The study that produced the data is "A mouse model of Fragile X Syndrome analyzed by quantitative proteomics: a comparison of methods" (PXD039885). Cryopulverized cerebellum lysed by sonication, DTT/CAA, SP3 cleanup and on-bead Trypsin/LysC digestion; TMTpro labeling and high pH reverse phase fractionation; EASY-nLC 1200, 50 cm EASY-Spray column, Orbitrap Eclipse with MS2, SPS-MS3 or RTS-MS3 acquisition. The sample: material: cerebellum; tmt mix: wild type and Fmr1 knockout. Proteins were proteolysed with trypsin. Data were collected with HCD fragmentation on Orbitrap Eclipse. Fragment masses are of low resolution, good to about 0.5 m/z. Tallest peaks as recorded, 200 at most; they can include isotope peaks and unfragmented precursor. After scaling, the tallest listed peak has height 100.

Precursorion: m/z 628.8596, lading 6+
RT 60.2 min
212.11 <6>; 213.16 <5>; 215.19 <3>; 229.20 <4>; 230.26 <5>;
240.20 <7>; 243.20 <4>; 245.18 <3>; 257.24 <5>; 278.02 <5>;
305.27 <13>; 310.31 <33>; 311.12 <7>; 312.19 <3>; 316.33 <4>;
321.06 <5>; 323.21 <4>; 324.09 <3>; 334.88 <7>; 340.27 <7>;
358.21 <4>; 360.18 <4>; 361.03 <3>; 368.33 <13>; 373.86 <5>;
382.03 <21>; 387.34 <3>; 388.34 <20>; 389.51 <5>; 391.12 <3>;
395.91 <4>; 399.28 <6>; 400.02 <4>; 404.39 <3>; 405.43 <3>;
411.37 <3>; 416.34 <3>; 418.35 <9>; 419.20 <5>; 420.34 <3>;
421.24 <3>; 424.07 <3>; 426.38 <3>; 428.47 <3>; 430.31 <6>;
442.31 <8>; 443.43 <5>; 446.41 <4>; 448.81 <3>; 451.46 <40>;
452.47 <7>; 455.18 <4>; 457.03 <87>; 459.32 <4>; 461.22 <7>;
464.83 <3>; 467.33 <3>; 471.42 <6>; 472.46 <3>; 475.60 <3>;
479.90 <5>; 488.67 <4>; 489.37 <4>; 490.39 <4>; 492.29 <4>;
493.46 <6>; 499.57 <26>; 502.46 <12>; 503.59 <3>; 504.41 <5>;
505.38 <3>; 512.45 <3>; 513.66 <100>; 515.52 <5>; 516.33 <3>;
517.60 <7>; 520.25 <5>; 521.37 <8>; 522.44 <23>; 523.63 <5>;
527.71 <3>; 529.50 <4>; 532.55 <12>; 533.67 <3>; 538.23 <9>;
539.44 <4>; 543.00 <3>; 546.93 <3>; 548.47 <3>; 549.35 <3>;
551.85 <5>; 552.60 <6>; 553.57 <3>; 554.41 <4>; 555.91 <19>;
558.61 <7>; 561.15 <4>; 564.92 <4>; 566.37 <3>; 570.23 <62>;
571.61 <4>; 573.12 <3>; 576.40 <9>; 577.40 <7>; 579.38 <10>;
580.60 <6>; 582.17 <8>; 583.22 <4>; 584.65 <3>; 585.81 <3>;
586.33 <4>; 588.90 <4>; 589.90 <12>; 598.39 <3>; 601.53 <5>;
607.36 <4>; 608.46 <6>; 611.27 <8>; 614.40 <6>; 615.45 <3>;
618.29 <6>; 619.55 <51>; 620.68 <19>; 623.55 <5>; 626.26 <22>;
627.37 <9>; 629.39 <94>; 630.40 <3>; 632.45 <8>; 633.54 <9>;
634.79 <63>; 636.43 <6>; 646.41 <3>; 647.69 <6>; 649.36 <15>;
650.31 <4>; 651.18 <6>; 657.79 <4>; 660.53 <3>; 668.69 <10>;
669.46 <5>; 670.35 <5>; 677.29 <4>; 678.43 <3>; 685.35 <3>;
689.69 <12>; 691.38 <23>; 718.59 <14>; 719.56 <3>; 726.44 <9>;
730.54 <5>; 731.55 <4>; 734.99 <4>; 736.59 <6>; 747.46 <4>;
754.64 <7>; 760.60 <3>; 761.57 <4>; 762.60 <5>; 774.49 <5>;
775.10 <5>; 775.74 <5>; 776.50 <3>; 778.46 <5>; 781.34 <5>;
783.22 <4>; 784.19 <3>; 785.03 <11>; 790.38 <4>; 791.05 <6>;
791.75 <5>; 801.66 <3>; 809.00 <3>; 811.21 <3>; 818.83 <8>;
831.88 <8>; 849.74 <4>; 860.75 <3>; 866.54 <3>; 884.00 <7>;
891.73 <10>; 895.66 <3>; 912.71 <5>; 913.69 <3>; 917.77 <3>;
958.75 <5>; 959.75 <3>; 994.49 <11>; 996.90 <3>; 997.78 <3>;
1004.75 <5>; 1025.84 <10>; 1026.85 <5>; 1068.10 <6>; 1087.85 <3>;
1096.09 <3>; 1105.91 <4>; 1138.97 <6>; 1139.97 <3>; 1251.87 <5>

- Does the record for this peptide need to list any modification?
  Yes; a TMTpro tag on the N-terminus, a TMTpro tag on K12 and a TMTpro tag on K26.

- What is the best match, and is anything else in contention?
  (tmtpro)-HLIEDLIIESSK(tmtpro)FPAAQPPDPNQPAK(tmtpro), 99%

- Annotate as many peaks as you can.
  513.66 b6++, 457.03 b5++, 634.79 y9++, 570.23 b7++, 619.55 y3, 451.46 y1, 310.31 y3++, 522.44 y2, 691.38 b9++, 620.68 y3 M+1, 994.49 b12++, 1025.84 b6, 891.73 y14++, 668.69 b3, 442.31 b1, 452.47 y1 M+1, 1026.85 b6 M+1, 958.75 y6, 1251.87 b8, 912.71 b5, 523.63 y2 M+1, 913.69 b5 M+1, 959.75 y6 M+1

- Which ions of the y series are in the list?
  y1, y2, y3, y6, y9 and y14.